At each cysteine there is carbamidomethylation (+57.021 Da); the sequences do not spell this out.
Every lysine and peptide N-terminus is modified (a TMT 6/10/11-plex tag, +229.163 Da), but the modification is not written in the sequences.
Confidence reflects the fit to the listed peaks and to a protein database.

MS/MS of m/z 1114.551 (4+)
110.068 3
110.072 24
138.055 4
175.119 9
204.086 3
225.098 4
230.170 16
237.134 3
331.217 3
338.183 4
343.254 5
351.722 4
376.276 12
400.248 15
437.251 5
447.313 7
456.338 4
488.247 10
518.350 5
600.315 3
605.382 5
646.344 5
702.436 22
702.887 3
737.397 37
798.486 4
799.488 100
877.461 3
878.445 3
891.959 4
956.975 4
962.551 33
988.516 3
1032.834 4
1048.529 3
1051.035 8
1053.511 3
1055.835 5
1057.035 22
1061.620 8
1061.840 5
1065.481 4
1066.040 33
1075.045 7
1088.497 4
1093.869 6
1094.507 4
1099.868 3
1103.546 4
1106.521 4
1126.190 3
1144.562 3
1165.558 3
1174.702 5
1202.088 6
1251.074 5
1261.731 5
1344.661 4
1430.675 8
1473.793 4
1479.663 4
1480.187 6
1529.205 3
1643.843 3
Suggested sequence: TSSNASTISGRLS(ph)PIMTEQDDLGDGDVHSLVYPPSAAK
Probability correct: 98%
Mods: phosphorylation on S13
Backbone bonds with an ion: 18 of 37
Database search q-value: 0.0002
Neutral mass: 4454.175 Da
Order not shown by the fragments: S2-T7, I8-R11, S13-M16, T17-D21, L22-D26
Peak assignments: 799.488 y6 | 737.397 b13-98^2 | 962.551 y7 | 110.072 H immonium | 702.436 y5 | 230.170 cleaved tag | 400.248 y6^2 | 376.276 y1 | 1061.620 y8 | 1430.675 b26-98^2 | 447.313 y2 | 1202.088 b21-98^2 | 437.251 internal VHSL | 1251.074 b21^2 | 518.350 y3 | 1261.731 y10 | 646.344 b11^2 | 1174.702 y9 | 605.382 y4 | 1479.663 b26^2 | 225.098 internal HS | 1344.661 b24-98^2 | 1065.481 b28^3 | 956.975 b16^2 | 1094.507 b29^3 | 338.183 internal HSL | 351.722 y5^2 | 1473.793 b13-98 | 1529.205 b27^2 | 331.217 b1 | 702.887 b12^2 | 878.445 b7 | 237.134 internal VH

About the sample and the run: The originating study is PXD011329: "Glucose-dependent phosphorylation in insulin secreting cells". Sample organism: Rattus norvegicus. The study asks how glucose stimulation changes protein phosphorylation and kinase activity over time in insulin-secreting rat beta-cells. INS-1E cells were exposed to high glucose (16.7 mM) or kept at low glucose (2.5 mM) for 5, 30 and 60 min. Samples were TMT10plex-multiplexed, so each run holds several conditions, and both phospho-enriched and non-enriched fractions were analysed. Sample details: strain: INS-1E; material: cell lysate; medium: Krebs-Ringer bicarbonate HEPES buffer; extract: TiO2 phosphopeptide-enriched; multiplexed conditions: high glucose 16.7 mM and low glucose 2.5 mM at 5, 30 and 60 min. The digestion used trypsin. Instrument = LTQ Orbitrap Elite.